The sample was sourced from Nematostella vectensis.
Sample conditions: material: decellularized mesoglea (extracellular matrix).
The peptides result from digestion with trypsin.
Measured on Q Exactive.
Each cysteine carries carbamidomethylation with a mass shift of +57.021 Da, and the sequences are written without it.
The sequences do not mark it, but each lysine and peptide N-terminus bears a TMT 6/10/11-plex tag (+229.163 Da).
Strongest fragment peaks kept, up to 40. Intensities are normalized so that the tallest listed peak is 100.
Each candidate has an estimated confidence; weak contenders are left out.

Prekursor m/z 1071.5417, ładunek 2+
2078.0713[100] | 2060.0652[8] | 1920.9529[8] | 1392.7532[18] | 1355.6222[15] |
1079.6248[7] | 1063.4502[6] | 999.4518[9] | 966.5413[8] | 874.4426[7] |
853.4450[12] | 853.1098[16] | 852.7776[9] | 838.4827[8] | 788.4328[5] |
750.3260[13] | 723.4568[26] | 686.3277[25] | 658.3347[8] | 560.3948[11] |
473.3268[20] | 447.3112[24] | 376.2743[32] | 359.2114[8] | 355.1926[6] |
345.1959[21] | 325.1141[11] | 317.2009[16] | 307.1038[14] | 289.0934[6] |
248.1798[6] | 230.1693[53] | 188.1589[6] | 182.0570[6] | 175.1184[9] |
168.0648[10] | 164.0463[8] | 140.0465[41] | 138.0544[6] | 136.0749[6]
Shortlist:
* DM[+15.9949]SGNPSELQDYLAK, probability 0.99
Formula: C86[13C]8H150N20[15N]2O32S; Precursor error: -1.3 ppm; Explained intensity: 47%; Backbone bonds with an ion: 9 of 14; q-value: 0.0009; Protein match: Membrane palmitoylated protein 2 (NEMVEDRAFT_v1g116416, A7SFE0); Location: 156-170; Species: Nematostella vectensis
Fragment annotation: 136.0749 -> imm. Y | 230.1693 -> tag ion | 317.2009 -> a1 | 345.1959 -> b1 | 376.2743 -> y1 | 447.3112 -> y2 | 560.3948 -> y3 | 686.3277 -> b5-CH4SO | 723.4568 -> y4 | 750.3260 -> b5 | 838.4827 -> y5 | 966.5413 -> y6 | 999.4518 -> b8-CH4SO | 1063.4502 -> b8 | 1079.6248 -> y7 | 1355.6222 -> b11-CH4SO | 1392.7532 -> y10